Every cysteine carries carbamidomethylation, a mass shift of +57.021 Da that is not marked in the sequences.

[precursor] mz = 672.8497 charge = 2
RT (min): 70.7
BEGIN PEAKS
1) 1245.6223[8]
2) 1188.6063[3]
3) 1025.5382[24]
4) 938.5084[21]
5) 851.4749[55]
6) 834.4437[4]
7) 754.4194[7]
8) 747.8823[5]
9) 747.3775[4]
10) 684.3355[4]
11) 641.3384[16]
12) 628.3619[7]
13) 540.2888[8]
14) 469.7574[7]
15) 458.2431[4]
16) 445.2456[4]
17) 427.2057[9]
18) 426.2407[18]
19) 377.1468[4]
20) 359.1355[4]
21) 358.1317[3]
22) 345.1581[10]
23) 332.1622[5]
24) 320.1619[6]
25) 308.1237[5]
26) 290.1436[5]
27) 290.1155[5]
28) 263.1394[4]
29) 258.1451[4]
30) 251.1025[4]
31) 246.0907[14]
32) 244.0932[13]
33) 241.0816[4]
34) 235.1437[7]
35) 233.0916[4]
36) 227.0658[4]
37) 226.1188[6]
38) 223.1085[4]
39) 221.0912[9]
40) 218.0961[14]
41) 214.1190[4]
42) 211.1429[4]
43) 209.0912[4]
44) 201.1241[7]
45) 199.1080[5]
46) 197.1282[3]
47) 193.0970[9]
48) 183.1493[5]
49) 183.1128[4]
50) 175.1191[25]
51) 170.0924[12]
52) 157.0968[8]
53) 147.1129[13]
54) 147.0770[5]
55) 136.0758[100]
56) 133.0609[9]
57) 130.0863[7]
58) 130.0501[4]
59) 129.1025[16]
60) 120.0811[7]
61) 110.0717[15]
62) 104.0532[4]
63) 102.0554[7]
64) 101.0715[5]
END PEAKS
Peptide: VGYSSPLTLHDR
Confidence in the match: 0.99
Mods: none | Molecular formula: C59H93N17O19 | Calculated monoisotopic mass: 1343.6834 Da | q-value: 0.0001
Annotation: y1 at 175.1191; y2 at 290.1436; y3 at 427.2057; y4 at 540.2888; y5 at 641.3384; y6 at 754.4194; y7 at 851.4749; y7 2+ at 426.2407; y8 at 938.5084; y8 2+ at 469.7574; y9 at 1025.5382; y10 at 1188.6063; y11 at 1245.6223; b2 at 157.0968; b3 at 320.1619; y7-NH3 at 834.4437; a2 at 129.1025; int(PL-CO) at 183.1493; int(GY-CO) at 193.0970; int(PL) at 211.1429; int(GY) at 221.0912; int(YS-CO) at 223.1085; int(YS-H2O) at 233.0916; int(YS) at 251.1025; int(GYS-H2O) at 290.1155; int(GYS) at 308.1237; immonium H at 110.0717; immonium Y at 136.0758

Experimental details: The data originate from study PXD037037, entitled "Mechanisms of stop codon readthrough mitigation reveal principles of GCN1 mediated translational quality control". The study's record names Caenorhabditis elegans and Homo sapiens. The proteins had been digested by trypsin. Tandem mass spectra were obtained on Q Exactive HF by means of HCD fragmentation.